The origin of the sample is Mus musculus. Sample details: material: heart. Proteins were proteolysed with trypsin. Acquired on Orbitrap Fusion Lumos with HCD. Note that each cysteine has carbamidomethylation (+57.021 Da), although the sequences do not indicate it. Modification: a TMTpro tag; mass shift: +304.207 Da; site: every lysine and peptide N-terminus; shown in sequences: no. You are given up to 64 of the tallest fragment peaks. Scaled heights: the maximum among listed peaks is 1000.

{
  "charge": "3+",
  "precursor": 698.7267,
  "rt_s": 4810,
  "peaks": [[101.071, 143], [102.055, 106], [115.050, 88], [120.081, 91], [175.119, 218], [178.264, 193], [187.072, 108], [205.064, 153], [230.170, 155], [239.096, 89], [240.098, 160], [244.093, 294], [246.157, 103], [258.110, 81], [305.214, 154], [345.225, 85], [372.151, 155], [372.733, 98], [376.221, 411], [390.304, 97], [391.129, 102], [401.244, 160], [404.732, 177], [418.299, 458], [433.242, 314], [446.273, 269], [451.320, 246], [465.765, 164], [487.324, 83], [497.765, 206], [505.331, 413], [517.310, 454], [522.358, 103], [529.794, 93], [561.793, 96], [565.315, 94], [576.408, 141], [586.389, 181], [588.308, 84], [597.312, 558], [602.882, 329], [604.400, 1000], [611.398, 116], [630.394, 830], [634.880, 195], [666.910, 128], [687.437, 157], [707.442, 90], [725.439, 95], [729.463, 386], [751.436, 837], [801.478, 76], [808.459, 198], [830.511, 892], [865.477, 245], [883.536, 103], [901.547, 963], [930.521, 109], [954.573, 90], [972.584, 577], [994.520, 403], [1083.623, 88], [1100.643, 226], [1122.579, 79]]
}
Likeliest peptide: ISVM[Oxidation]GGEQAATVLATVAR (99%)
Modified residues: oxidation on M4; Theoretical neutral mass: 2093.1475 Da; Precursor mass error: +5.1 ppm; Source protein: Methylcrotonoyl-CoA carboxylase beta chain, mitochondrial (Mccc2, Q3ULD5); Protein positions: 470-487; Species: Mus musculus; Order not fixed by the main ion series: none
Identified fragments: b(3) at 604.400 | y(9) at 901.547 | y(8) at 830.511 | b(4) at 751.436 | y(6) at 630.394 | y(10) at 972.584 | b(1) at 418.299 | y(5) at 517.310 | b(2) at 505.331 | b(7) at 994.520 | y(7) at 729.463 | internal-GGE at 244.093 | y(4) at 446.273 | b(6) at 865.477 | y(11) at 1100.643 | y(1) at 175.119 | b(5) at 808.459 | b(3)-H2O at 586.389 | internal-EQ-H2O at 240.098 | b(4)-CH4SO at 687.437 | internal-GGEQ at 372.151 | cleaved tag at 305.214 | internal-M[Oxidation]G at 205.064 | Imm-Q at 101.071 | a(3) at 576.408 | b(7)-CH4SO at 930.521 | internal-GE at 187.072 | Imm-E at 102.055 | y(2) at 246.157 | y(9)-H2O at 883.536 | internal-M[Oxidation]GGE at 391.129 | a(1) at 390.304 | y(10)-H2O at 954.573 | internal-GG at 115.050 | y(11)-NH3 at 1083.623 | y(3) at 345.225 | b(2)-H2O at 487.324 | internal-EQ at 258.110 | b(8) at 1122.579 | b(6)-CH4SO at 801.478